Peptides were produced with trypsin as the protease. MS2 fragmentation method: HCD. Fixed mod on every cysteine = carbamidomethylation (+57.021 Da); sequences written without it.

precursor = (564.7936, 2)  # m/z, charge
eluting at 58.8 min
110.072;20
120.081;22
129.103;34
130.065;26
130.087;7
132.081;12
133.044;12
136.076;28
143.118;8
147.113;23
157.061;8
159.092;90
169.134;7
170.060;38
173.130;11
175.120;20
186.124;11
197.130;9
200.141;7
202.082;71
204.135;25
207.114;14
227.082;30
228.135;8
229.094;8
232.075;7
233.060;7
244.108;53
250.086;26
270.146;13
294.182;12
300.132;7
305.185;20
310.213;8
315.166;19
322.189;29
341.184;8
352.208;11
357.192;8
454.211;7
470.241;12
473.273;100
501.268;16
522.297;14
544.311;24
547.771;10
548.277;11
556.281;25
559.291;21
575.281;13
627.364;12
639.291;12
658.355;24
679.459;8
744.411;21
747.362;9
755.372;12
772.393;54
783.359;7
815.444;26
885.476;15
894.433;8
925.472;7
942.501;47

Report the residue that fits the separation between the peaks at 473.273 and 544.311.
gap=71.038; residue=alanine (A); residue mass=71.037

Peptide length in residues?
Residue count: 11.

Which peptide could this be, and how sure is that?
WGINNAPATGK
ID confidence: confident
Other possibilities: none in contention

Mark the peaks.
- y1-H2O, 129.10
- y1-NH3, 130.09
- y1, 147.11
- imm W, 159.09
- y2-H2O, 186.12
- y2, 204.14
- y5-H2O++, 228.14
- internal NN, 229.09
- b2, 244.11
- internal PAT, 270.15
- internal NNA, 300.13
- y3, 305.19
- internal APAT, 341.18
- b3, 357.19
- b4-NH3, 454.21
- y5, 473.27
- y6, 544.31
- precursor-NH3++, 556.28
- b6-NH3, 639.29
- y7, 658.36
- y8-NH3, 755.37
- y8, 772.39
- y9, 885.48
- y10-NH3, 925.47
- y10, 942.50

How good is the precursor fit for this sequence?
From the calculated m/z, 564.7935, an error of +0.3 ppm follows.

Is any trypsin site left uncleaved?
No site was missed.

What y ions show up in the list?
y1, y2, y3, y5, y6, y7, y8, y9 and y10.